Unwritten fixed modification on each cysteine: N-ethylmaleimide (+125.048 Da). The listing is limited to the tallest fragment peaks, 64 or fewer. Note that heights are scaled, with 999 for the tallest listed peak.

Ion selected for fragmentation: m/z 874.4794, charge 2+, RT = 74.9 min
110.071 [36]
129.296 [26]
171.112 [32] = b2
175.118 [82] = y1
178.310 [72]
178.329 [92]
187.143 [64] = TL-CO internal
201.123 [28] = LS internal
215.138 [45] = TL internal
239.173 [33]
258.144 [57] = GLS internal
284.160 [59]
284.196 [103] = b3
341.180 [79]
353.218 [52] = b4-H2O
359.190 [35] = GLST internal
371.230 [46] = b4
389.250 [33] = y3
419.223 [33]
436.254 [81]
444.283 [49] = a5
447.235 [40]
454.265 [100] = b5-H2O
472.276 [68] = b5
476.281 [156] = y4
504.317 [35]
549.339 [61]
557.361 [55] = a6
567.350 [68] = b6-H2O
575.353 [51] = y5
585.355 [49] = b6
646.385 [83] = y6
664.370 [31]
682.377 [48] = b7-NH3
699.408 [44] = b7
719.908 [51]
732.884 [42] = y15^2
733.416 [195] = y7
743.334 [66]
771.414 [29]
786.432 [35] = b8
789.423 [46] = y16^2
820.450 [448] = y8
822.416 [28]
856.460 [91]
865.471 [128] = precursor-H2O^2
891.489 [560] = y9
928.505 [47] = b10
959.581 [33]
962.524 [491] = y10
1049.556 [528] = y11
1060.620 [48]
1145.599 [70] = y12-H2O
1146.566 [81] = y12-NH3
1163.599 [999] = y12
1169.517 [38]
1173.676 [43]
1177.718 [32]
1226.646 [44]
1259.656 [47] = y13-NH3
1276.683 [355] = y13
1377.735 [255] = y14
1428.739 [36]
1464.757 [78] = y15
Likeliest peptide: LGLSTLNSAASSAVSTLR (very high)
PTMs: none
Calculated monoisotopic mass: 1746.9476 Da
Error: -1.9 ppm
Matched intensity: 83%
Backbone bonds with an ion: 15 of 17
Precursor neutral mass: 1746.944 Da

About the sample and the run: The study covers Yarrowia lipolytica and Rhodotorula toruloides. Digested with trypsin. Fragmentation | HCD.